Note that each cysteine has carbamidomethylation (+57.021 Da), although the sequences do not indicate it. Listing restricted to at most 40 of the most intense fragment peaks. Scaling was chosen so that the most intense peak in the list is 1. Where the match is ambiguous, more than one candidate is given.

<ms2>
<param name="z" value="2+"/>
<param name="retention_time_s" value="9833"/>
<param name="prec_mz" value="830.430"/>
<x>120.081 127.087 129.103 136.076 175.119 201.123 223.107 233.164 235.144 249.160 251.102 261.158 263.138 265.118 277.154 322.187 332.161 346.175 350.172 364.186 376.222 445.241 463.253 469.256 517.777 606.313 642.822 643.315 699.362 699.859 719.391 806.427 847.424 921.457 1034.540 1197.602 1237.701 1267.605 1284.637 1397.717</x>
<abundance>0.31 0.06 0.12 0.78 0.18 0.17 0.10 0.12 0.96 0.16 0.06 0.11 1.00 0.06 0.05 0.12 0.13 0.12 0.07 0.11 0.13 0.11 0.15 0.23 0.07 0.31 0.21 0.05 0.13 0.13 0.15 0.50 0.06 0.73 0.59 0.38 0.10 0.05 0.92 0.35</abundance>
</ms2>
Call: VYISYLDSIHFFR
Conf.: confident
Could also be: none in contention
Molecular formula: C81H114N18O20; Theoretical neutral mass: 1658.8457 Da; Observed mass: 1658.845 Da; Order taken from the database: V1-Y2
Fragment matches: 175.119: y1, 322.187: y2, 469.256: y3, 606.313: y4, 719.391: y5, 806.427: y6, 921.457: y7, 1034.540: y8, 517.777: y8++, 1197.602: y9, 1284.637: y10, 642.822: y10++, 1397.717: y11, 699.362: y11++, 263.138: b2, 376.222: b3, 463.253: b4, 1267.605: y10-NH3, 445.241: b4-H2O, 235.144: a2, 201.123: int. IS, 223.107: int. SY-CO, 249.160: int. YI-CO, 251.102: int. SY, 277.154: int. YI, 346.175: int. YIS-H2O, 364.186: int. YIS, 120.081: imm F, 136.076: imm Y, 699.859: y11++ 13C

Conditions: The sample was prepared from Homo sapiens. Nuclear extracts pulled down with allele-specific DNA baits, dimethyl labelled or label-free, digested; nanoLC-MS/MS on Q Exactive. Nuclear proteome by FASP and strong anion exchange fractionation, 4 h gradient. Experimental condition: strain: LoVo. The sample was digested using trypsin. Precursor fragmentation: HCD.